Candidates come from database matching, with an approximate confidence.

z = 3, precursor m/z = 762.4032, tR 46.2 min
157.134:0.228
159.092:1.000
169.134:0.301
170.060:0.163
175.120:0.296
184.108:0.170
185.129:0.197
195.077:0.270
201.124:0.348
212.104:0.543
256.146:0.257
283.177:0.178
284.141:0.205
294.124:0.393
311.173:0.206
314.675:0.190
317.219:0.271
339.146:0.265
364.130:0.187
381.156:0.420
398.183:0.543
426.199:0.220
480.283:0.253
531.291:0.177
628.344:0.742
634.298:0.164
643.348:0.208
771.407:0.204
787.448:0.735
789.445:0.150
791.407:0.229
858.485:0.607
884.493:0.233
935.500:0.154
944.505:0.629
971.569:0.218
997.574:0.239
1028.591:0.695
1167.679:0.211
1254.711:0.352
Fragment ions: none
Candidates, best first: unassigned

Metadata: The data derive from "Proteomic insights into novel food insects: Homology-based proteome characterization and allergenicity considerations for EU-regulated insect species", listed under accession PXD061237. Digest: trypsin. Note that the instrument was Q Exactive HF.